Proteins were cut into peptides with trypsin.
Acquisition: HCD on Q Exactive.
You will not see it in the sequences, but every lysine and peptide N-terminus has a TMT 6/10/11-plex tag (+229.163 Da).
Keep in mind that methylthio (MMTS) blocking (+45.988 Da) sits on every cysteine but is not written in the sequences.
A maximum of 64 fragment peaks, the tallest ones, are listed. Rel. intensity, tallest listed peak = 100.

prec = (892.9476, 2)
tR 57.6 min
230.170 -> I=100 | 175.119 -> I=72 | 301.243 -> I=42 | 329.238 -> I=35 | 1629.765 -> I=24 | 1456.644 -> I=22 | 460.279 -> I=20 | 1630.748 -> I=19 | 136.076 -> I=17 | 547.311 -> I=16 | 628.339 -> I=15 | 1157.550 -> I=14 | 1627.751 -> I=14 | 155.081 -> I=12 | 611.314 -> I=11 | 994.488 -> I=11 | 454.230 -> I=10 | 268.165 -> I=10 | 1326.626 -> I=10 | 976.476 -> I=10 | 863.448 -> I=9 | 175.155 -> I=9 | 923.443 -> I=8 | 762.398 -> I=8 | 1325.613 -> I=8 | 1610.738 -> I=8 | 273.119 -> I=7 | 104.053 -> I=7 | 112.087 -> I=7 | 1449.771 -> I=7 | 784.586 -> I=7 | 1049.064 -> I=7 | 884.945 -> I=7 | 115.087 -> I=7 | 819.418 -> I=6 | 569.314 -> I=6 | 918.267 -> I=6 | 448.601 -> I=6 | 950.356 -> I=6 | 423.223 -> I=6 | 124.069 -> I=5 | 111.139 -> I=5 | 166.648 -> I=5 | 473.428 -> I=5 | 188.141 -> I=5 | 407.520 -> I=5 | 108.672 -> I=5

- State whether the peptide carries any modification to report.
  None to report.

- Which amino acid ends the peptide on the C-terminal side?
  The residue is arginine (R).

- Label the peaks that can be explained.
  y1 +R = 175.119, y6 = 628.339, y13 = 1325.613, y14 +M = 1456.644, b1 +V = 329.238, b2 +M = 460.279, b3 +S = 547.311, b6 +GGT = 762.398, b7 +T = 863.448, b8 +M = 994.488, b9 +Y = 1157.550, y2-NH3 = 273.119, y6-NH3 = 611.314, b8-H2O = 976.476, a1 = 301.243, PG internal = 155.081, PGI internal = 268.165, PGIAD internal = 454.230, imm. M = 104.053, imm. R-NH3 = 112.087, imm. Y = 136.076, whole tag = 230.170, y13 isotope = 1326.626

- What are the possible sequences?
  #1 VMSGGTTMYPGIADR (confidence 99%)

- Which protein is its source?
  Actin, alpha skeletal muscle (ACTA1, P68135), residues 300 to 314.

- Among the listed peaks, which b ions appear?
  b1, b2, b3, b6, b7, b8 and b9.

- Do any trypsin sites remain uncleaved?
  No, none.

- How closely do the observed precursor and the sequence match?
  The calculated m/z equals 892.9473; accordingly, the error equals +0.4 ppm.